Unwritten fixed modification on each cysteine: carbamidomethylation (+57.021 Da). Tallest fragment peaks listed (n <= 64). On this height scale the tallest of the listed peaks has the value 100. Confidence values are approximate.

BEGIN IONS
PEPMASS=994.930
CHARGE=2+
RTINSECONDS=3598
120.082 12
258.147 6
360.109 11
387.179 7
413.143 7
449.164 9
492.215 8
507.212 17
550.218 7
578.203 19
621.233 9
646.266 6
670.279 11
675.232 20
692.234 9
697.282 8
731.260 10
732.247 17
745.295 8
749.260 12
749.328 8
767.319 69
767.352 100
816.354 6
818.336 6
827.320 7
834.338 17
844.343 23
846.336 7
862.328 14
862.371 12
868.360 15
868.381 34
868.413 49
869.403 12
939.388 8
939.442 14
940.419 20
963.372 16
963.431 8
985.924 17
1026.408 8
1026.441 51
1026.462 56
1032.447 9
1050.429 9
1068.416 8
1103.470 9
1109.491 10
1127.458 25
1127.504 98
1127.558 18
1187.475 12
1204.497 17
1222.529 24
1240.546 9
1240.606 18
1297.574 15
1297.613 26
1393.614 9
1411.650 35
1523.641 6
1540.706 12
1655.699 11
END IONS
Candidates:
- FADDENGLTSATPYCAEK | 99%
Mods: only the fixed ones; Formula: C84H125N21O33S; Cleavages seen: 11 of 17; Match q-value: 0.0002; Protein: CUB domain-containing protein (D915_003906, A0A4E0RZV1); Location: 87-104; Protein's organism: Fasciola hepatica; Measured neutral mass: 1987.845 Da; Stretches of unproven order: F1-D3, Y14-K18
Assigned peaks:
670.279  y5
767.352  y6
868.381  y7
939.442  y8
1026.462  y9
1127.504  y10
1240.606  y11
1297.613  y12
1411.650  y13
1540.706  y14
1655.699  y15
449.164  b4
578.203  b5
749.260  b7
862.371  b8
1050.429  b10
1222.529  b12
258.147  y2-H2O
749.328  y6-H2O
1109.491  y10-H2O
1523.641  y14-NH3
675.232  b6-NH3
731.260  b7-H2O
732.247  b7-NH3
844.343  b8-H2O
1032.447  b10-H2O
1103.470  b11-H2O
1204.497  b12-H2O
550.218  a5
985.924  precursor-H2O 2+
621.233  internal-PYCAE
120.082  F immonium

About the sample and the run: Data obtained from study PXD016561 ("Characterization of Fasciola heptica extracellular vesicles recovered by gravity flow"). The origin of the sample is Fasciola hepatica. The proteins underwent trypsin digestion.